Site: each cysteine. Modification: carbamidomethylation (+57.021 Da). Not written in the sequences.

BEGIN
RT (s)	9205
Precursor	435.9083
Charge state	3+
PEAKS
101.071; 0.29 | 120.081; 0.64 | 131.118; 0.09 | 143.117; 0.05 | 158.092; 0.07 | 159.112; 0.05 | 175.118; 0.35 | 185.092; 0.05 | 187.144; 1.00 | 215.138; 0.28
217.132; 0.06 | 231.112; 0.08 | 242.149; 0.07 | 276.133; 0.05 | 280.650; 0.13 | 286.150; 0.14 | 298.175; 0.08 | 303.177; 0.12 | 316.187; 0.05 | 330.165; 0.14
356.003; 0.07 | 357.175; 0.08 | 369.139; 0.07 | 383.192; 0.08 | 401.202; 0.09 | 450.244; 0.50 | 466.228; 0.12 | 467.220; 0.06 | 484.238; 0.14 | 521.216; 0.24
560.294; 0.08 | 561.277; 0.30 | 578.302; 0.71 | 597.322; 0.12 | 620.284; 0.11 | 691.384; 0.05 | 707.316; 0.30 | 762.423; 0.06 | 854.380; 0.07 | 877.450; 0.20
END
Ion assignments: 175.118 is y1 +R, 303.177 is y2 +Q, 450.244 is y3 +F, 578.302 is y4 +Q, 691.384 is y5 +I, 762.423 is y6 +A, 877.450 is y7 +D, 215.138 is b2 +TL, 316.187 is b3 +T, 158.092 is y1-17, 286.150 is y2-17, 560.294 is y4-18, 561.277 is y4-17, 298.175 is b3-18, 597.322 is b6-18, 187.144 is a2, 242.149 is int(IQ), 276.133 is int(QF), 330.165 is int(TID), 401.202 is int(TIDA), 101.071 is imm. Q, 120.081 is imm. F
Sequence: TLTIDAIQFQR
Estimated confidence: 0.99
Next best: nothing close
Modified residues: none
Molecular formula: C58H96N16O18
Theoretical neutral mass: 1304.7089 Da
Intensity explained: 74%
Source protein: Carnitine O-palmitoyltransferase 2, mitochondrial (Cpt2, P52825)
Position in protein: 440-450
Precursor neutral mass: 1304.703 Da
Stretches of unproven order: T1-L2

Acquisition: Species in the dataset: Homo sapiens and Mus musculus. Recorded for this sample: material: heart; time: adult (90 days); extract: mitochondria-enriched protein extract. Proteolysis was carried out with trypsin. The instrument was Q Exactive.